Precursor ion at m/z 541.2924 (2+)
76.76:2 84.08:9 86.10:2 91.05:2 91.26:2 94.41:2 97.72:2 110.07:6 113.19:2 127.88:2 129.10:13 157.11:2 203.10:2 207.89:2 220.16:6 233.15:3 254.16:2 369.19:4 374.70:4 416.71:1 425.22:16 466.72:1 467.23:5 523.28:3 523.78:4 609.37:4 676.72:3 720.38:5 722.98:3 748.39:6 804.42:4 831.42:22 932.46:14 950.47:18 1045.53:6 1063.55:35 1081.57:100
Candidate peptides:
* RPDKNHTTI 0.98
Modified residues: none
Elemental formula: C45H76N16O15
Monoisotopic mass: 1080.5676 Da
Share of listed intensity explained: 67%
Backbone bonds with an ion: 5 of 8
Precursor neutral mass: 1080.570 Da
Marked peaks: 84.08 (K-NH3 immonium); 86.10 (L/I immonium); 110.07 (H immonium); 233.15 (y(2)+); 254.16 (b(2)+); 369.19 (b(3)+); 374.70 (b(6)++); 416.71 (b(7)-NH3++); 425.22 (b(7)++); 467.23 (b(8)-NH3++); 748.39 (b(6)+); 831.42 (b(7)-H2O+); 932.46 (b(8)-H2O+); 950.47 (b(8)+); 1081.57 (prec+)

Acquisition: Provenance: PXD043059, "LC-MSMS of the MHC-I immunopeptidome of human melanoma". Organism(s): Homo sapiens. Conditions of this sample: extract: MHC class I immunoprecipitated peptides. These are peptides measured without any protease digest. Run on orbitrap.